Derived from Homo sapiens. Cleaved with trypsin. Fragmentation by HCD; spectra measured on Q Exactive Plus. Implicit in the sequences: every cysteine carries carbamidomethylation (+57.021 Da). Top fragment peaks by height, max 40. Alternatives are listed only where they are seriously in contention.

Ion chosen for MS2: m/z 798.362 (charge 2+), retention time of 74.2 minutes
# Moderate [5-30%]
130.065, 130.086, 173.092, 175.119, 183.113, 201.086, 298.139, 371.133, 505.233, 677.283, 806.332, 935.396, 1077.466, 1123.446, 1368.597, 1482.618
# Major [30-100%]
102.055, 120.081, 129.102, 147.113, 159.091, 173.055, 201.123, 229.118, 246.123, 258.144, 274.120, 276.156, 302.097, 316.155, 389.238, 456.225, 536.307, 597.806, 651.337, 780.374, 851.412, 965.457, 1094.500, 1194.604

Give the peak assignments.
{"147.113": "y1", "276.156": "y2", "389.238": "y3", "536.307": "y4", "651.337": "y5", "780.374": "y6", "851.412": "y7", "965.457": "y8", "1094.500": "y9", "1482.618": "y12", "229.118": "b2", "316.155": "b3", "129.102": "y1-H2O", "130.086": "y1-NH3", "258.144": "y2-H2O", "1077.466": "y9-NH3", "298.139": "b3-H2O", "201.123": "a2", "173.092": "internal AE-CO", "201.086": "internal AE", "246.123": "internal SW-CO", "274.120": "internal SW", "102.055": "imm. E", "120.081": "imm. F", "159.091": "imm. W"}

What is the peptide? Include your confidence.
- IDSWENAEDFLEK: 0.99

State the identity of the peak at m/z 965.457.
The ion y8 gives the peak at m/z 965.457; it corresponds to the last 8 residues (NAEDFLEK), charge 1+.

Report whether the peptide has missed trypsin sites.
None present.